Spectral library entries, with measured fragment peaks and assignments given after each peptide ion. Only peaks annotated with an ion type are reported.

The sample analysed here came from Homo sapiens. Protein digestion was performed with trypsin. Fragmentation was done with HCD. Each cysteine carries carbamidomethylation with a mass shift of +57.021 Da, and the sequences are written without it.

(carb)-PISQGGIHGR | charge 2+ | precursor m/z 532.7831
101.071 8 immonium Q
110.071 11 immonium H
113.071 29 a1+
141.065 100 b1+
175.119 30 y1+
216.097 5 internal SQ
226.154 37 a2+
232.140 21 y2+
254.149 45 b2+
323.170 7 b3-H2O+
341.181 11 b3+
369.198 13 y3+
406.211 17 y8++
523.781 5 p-H2O++
539.302 8 y5+
596.325 49 y6+
707.360 5 y7-NH3+
724.383 26 y7+
794.390 9 y8-NH3+
811.414 89 y8+
924.498 11 y9+
ID confidence: secure, 99%

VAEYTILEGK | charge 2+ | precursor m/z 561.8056
129.102 11 y1-H2O+
130.086 4 y1-NH3+
136.076 9 immonium Y
143.118 87 a2+
147.113 6 y1+
171.113 100 b2+
173.092 9 internal AE-CO
186.124 7 y2-H2O+
187.144 5 internal TI-CO
201.087 17 internal AE
204.134 39 y2+
215.139 8 internal TI
227.175 3 internal IL
243.134 3 internal LE
247.107 11 internal YT-H2O
265.118 14 internal YT
272.160 5 a3+
275.102 4 internal EY-H2O
293.113 5 internal EY
300.155 30 b3+
315.166 23 y3-H2O+
328.223 3 internal TIL
333.176 32 y3+
364.149 6 internal AEY
376.150 16 internal EYT-H2O
394.162 7 internal EYT
428.249 3 y4-H2O+
446.261 63 y4+
457.266 5 internal TILE
465.200 4 internal AEYT
491.285 3 internal YTIL
507.245 7 internal EYTI
559.345 31 y5+
642.379 4 y6-H2O+
659.340 4 b6-H2O+
660.392 61 y6+
805.441 5 y7-H2O+
823.454 79 y7+
934.489 17 y8-H2O+
952.497 94 y8+
1005.526 4 y9-H2O+
1023.534 58 y9+
ID confidence: secure, 99%

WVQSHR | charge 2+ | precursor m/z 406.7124
110.072 2 immonium H
159.092 45 immonium W
175.120 27 y1+
225.099 6 internal SH
258.161 61 a2+
286.156 10 b2+
398.200 56 p-NH3++
399.210 26 y3+
509.262 11 y4-H2O+
510.244 15 y4-NH3+
527.271 100 y4+
626.339 48 y5+
ID confidence: probable, 95%

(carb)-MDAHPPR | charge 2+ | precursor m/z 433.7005
110.071 24 immonium H
112.087 2 immonium R-NH3
147.059 6 a1+
157.108 2 y1-H2O+
158.093 2 y1-NH3+
175.054 9 b1+
175.119 25 y1+
181.109 4 internal AH-CO
209.103 9 internal AH
235.119 2 internal HP
253.645 13 y4++
255.145 3 y2-NH3+
272.172 8 y2+
289.163 6 y5++
290.080 18 b2+
324.130 4 internal DAH
346.677 7 y6++
351.214 8 y3-H2O+
352.197 9 y3-NH3+
361.116 3 b3+
369.224 100 y3+
425.186 2 p-NH3++
470.180 4 a4+
498.177 2 b4+
506.283 17 y4+
577.320 11 y5+
675.320 1 y6-NH3+
692.347 20 y6+
ID confidence: secure, 99%